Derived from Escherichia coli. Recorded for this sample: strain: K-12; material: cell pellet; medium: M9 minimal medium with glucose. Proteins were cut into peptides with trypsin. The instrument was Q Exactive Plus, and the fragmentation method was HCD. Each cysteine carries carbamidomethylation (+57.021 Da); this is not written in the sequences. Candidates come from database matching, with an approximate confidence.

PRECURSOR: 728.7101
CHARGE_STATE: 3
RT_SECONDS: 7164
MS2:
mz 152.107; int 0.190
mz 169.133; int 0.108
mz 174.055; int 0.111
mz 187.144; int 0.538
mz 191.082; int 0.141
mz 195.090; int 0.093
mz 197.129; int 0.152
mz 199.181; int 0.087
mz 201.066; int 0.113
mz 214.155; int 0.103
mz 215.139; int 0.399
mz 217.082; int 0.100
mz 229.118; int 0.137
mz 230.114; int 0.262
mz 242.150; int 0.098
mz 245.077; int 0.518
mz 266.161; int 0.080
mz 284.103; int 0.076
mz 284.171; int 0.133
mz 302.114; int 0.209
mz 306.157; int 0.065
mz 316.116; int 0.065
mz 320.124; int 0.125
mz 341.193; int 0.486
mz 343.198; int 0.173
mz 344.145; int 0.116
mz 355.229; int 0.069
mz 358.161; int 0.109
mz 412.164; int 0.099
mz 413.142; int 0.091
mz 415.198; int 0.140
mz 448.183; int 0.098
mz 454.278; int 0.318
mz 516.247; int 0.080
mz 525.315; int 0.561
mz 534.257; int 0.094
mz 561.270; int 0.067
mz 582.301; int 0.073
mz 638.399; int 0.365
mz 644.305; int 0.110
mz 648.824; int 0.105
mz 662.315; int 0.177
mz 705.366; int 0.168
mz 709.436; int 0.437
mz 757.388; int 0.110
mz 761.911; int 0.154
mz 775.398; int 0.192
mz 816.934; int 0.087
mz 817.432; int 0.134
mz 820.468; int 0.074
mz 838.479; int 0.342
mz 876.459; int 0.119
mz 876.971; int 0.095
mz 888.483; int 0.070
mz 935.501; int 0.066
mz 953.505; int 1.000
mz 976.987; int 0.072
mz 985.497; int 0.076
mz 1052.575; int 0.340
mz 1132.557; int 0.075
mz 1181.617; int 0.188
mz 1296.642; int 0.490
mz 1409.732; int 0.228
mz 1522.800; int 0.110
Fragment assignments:
284.17 y2 +HK
341.19 y3 +G
454.28 y4 +L
525.32 y5 +A
638.40 y6 +L
709.44 y7 +A
838.48 y8 +E
953.51 y9 +D
1052.58 y10 +V
1181.62 y11 +E
1296.64 y12 +D
648.82 y12++
1409.73 y13 +L
705.37 y13++
1522.80 y14 +L
761.91 y14++
876.46 y16++ +TQ
985.50 y17++ +W(+31.99)
215.14 b2 +LT
534.26 b4 +W(+31.99)T
662.32 b5 +Q
775.40 b6 +L
888.48 b7 +L
1132.56 b9 +DE
266.16 y2-H2O
820.47 y8-H2O
935.50 y9-H2O
582.30 y11-H2O++
816.93 y15-H2O++
817.43 y15-NH3++
976.99 y17-NH3++
197.13 b2-H2O
415.20 b3-H2O
516.25 b4-H2O
644.31 b5-H2O
757.39 b6-H2O
187.14 a2
195.09 internal GH
214.16 internal QL-CO
217.08 internal DE-CO
229.12 internal LD
230.11 internal TQ
242.15 internal QL
245.08 internal DE
302.11 internal TW(+31.99)-H2O
316.12 internal DEA
320.12 internal TW(+31.99)
343.20 internal TQL
344.15 internal DEV
358.16 internal LDE
448.18 internal W(+31.99)TQ
561.27 internal W(+31.99)TQL
Assignment: LTW(+31.99)TQLLDEVDEALALGHK
ID confidence: 0.90
Chemical formula: C97H154N24O33
Theoretical neutral mass: 2183.1110 Da
Precursor mass error: -1.2 ppm
Share of listed intensity explained: 90%
Backbone bonds with an ion: 16 of 18
Observed mass: 2183.108 Da